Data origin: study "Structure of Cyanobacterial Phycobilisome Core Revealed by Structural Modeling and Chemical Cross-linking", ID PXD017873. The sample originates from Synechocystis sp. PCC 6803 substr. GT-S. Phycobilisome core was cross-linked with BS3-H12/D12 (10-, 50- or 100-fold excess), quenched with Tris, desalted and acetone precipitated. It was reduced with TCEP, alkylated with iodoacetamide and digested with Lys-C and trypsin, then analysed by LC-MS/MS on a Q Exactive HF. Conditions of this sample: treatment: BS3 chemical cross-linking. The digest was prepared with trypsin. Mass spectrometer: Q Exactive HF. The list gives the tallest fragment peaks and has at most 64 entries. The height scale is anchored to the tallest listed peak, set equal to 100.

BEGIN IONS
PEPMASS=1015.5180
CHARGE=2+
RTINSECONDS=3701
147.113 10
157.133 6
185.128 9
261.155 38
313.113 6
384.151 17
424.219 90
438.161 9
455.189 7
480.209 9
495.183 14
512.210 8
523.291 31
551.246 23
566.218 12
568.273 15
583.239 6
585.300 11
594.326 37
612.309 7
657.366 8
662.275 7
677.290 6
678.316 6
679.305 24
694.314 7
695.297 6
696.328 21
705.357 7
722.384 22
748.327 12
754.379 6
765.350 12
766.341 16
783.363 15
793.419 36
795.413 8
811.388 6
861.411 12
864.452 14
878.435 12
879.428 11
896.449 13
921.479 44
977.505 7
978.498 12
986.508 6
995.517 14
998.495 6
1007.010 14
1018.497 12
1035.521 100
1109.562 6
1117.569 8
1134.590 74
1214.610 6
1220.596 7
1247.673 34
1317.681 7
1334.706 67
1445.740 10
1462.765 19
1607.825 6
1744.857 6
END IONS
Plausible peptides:
  ALTD(-h2o)NAQSLVNGAAQAVYNK | likely, 80%
  ALT(-h2o)DNAQSLVNGAAQAVYNK | unlikely, 10%
Organism: Synechocystis sp.
Annotated peaks under the best match: [(147.113, "y1"), (261.155, "y2"), (424.219, "y3"), (523.291, "y4"), (594.326, "y5"), (722.384, "y6"), (793.419, "y7"), (864.452, "y8"), (921.479, "y9"), (1035.521, "y10"), (1134.590, "y11"), (1247.673, "y12"), (1334.706, "y13"), (1462.765, "y14"), (1744.857, "y17"), (185.128, "b2"), (568.273, "b6"), (696.328, "b7"), (783.363, "b8"), (896.449, "b9"), (995.517, "b10"), (1109.562, "b11"), (705.357, "y6-NH3"), (1018.497, "y10-NH3"), (1117.569, "y11-NH3"), (1317.681, "y13-NH3"), (1445.740, "y14-NH3"), (480.209, "b5-NH3"), (551.246, "b6-NH3"), (678.316, "b7-H2O"), (679.305, "b7-NH3"), (765.350, "b8-H2O"), (766.341, "b8-NH3"), (878.435, "b9-H2O"), (879.428, "b9-NH3"), (977.505, "b10-H2O"), (1220.596, "b13-NH3"), (157.133, "a2"), (1007.010, "prec-NH3^2+"), (313.113, "internal TD(-h2o)N"), (384.151, "internal TD(-h2o)NA")]